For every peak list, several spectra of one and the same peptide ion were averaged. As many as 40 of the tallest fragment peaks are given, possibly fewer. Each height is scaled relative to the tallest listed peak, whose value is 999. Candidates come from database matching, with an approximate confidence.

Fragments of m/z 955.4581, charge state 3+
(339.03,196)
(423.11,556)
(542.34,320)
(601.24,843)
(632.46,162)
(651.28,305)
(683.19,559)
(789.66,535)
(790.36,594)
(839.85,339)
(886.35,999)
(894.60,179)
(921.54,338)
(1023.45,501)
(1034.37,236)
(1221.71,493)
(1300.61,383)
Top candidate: AVDHFLTENHISTVNYHGEVPAEER
Estimated confidence: very likely
Modified residues: none | Calculated monoisotopic mass: 2863.3525 Da | Explained intensity: 71% | Order taken from the database: A1-H4, F5-V14, G18-V20, P21-R25
Explained peaks: 601.24 (y5), 886.35 (y8), 1023.45 (y9), 1300.61 (y11), 1221.71 (y21²⁺), 423.11 (b4), 839.85 (b15²⁺), 921.54 (b16²⁺), 651.28 (y17³⁺ or y11²⁺), 683.19 (b12²⁺ or b6)

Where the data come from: The specimen is from Zea mays. The method of fragmentation was HCD. MS2 resolution: low (0.5 m/z tolerance).